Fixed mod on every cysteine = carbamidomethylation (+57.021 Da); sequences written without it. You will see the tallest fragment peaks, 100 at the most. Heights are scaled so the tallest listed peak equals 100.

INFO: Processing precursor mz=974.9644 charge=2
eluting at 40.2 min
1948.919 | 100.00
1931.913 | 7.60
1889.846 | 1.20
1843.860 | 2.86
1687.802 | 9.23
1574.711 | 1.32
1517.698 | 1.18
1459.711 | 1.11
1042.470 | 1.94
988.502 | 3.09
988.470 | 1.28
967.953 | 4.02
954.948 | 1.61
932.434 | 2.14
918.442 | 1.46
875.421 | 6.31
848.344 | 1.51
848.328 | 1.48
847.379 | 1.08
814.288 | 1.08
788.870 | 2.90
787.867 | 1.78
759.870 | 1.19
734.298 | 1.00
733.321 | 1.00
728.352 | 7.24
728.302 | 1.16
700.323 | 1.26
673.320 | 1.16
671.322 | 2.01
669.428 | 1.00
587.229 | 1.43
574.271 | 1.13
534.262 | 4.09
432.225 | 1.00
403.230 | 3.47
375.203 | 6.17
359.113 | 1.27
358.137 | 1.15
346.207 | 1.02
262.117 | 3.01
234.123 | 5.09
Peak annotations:
- y4, 346.207
- y5, 403.230
- y6, 534.262
- y7, 671.322
- y8, 728.352
- y9, 875.421
- y10, 988.502
- y15, 1517.698
- y16, 1574.711
- y16²⁺, 787.867
- y17, 1687.802
- b2, 262.117
- b3, 375.203
- b4, 432.225
- b7, 733.321
- b8, 848.344
- a2, 234.123
- parent, 1948.919
Hits: {"NFIGGEDDLLFGHMGAAGK": "firm"}
Mods: none; Formula: C86H129N23O27S; Calculated mass: 1947.9149 Da; Intensity explained: 78%; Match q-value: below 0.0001; Residues the ladder does not order: N1-F2, G5-D7, A16-K19

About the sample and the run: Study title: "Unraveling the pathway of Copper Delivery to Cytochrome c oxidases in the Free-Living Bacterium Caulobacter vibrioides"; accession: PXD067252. The sample was obtained from Caulobacter vibrioides NA1000. The digestion used trypsin. The instrument in this experiment was timsTOF Pro.